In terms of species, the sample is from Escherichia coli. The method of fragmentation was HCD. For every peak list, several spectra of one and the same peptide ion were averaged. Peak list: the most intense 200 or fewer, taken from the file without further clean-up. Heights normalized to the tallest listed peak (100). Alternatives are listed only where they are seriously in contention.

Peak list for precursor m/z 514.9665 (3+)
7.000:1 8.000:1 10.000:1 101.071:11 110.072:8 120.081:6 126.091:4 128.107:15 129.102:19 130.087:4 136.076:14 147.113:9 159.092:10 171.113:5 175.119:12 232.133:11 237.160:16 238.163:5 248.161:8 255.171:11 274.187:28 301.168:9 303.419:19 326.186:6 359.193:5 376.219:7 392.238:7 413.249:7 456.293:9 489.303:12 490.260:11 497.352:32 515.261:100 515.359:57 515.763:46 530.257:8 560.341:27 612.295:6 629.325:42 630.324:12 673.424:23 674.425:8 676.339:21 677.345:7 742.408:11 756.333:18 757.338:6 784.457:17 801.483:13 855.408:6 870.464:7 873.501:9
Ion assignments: 147.11 = y1 +K; 248.16 = y2 +T; 376.22 = y3 +Q; 489.30 = y4 +L; 560.34 = y5 +A; 673.42 = y6 +I; 801.48 = y7 +Q; 530.26 = b5; 629.33 = b6 +V; 742.41 = b7 +L; 870.46 = b8 +Q; 129.10 = y1-18; 130.09 = y1-17; 359.19 = y3-17; 784.46 = y7-17; 392.24 = y7-18(2+); 612.30 = b6-17; 413.25 = internal KANV; 101.07 = imm(Q); 630.32 = b6+i; 674.43 = y6+i
Possible identities:
* SEKANVLQIALQTK (confident, 99%)
Molecular formula: C67H119N19O22
Monoisotopic mass: 1541.8777 Da
Stretches of unproven order: S1-N5